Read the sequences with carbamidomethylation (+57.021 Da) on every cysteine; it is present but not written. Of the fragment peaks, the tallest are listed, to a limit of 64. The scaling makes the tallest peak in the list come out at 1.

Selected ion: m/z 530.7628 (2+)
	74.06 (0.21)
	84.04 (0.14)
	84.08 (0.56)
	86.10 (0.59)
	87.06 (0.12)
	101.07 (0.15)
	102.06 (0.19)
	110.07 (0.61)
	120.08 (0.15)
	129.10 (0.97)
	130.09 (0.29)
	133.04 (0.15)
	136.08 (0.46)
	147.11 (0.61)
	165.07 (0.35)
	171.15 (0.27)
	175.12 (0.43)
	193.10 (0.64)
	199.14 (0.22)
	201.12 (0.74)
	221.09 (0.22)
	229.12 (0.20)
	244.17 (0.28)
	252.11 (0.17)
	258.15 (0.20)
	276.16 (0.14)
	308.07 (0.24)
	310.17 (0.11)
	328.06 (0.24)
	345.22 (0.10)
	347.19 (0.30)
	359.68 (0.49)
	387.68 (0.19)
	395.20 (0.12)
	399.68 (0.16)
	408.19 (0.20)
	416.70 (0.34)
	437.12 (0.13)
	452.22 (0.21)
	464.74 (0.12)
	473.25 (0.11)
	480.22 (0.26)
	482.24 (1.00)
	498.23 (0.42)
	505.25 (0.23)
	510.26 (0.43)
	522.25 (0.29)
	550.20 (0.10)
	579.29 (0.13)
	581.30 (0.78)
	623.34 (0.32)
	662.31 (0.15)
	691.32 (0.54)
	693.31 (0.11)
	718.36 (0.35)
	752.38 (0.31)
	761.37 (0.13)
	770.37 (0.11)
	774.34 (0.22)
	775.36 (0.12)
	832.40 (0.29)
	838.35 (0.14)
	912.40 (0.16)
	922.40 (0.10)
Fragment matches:
y1 +R: 175.12
y3 +YG: 395.20
y4 +S: 482.24
y5 +V: 581.30
y6 +H: 718.36
y6++: 359.68
y7 +N: 832.40
y7++: 416.70
y8++ +L: 473.25
b2 +DL: 229.12
b4 +NH: 480.22
b5 +V: 579.29
y7-NH3++: 408.19
y8-NH3++: 464.74
a2: 201.12
a4: 452.22
precursor-NH3++: 522.25
imm(L/I): 86.10
imm(N): 87.06
imm(H): 110.07
imm(Y): 136.08
Proposed peptide: DLNHVSYGR [0.99]
Precursor error: +1.2 ppm
Matched intensity: 42%
From protein: glutamate dehydrogenase [NAD(P)(+)] (100123602, A0A7M7GH58)
Neutral mass: 1059.511 Da
Order not shown by the fragments: Y7-G8
Further peaks fit a co-eluting peptide: GYM[Oxidation]GECGLR [z=2] - b2 221.09, y3 345.22, y4 505.25, y6 691.32, y7 838.35

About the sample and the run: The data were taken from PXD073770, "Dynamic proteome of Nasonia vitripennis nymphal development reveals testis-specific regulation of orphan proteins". The sample originates from Nasonia vitripennis. Peptides were produced with trypsin as the protease. Data were collected on Q Exactive HF.